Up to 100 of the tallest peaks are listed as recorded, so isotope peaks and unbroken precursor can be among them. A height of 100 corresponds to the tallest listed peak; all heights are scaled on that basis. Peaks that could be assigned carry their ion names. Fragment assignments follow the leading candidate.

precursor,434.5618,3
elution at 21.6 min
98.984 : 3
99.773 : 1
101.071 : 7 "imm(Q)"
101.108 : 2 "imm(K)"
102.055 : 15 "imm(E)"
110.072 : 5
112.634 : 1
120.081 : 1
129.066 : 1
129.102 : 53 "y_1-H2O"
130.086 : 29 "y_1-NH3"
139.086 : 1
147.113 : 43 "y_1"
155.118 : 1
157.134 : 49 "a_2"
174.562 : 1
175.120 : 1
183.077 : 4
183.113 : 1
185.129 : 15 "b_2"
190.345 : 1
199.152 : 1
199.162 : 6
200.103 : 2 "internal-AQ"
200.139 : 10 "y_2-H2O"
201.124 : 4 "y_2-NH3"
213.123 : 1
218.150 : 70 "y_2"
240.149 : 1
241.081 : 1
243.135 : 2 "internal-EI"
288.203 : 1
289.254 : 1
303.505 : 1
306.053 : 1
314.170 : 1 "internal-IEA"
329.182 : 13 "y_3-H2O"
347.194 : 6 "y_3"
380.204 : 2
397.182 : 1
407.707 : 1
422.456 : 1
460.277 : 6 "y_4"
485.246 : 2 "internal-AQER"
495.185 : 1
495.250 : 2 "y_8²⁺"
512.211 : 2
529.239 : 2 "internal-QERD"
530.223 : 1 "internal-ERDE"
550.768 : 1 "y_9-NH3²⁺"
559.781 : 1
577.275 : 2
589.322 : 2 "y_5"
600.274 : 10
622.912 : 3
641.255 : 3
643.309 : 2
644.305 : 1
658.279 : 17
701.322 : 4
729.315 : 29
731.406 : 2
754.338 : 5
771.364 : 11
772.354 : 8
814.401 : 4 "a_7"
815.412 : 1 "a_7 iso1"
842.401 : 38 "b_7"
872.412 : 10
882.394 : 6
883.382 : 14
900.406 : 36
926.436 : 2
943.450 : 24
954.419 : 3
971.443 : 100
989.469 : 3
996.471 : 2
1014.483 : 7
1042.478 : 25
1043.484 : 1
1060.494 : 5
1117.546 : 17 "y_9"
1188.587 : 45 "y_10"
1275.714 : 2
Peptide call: LAQERDEIEAK
ID confidence: near certain, 99%
Formula: C54H92N16O21
Mass error: +1.0 ppm
Share of listed intensity explained: 54%
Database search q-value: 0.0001
Protein: Putative merlin/moesin/ezrin/radixin (G4VND1)
Protein positions: 405-415
Organism: Schistosoma mansoni
Order taken from the database: E4-D6

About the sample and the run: The sample was sourced from Schistosoma mansoni. The study maps the proteins of the esophagus and gut of adult Schistosoma mansoni to find vaccine candidates targeted by protective immunity. Dissected esophageal fragments and male heads were compared by shotgun proteomics with the posterior third of the male body, used as a reference proteome for relative quantification. Conditions of this sample: material: esophageal fragment; time: adult, 45 days after mouse infection. Enzymatic digestion was performed using trypsin.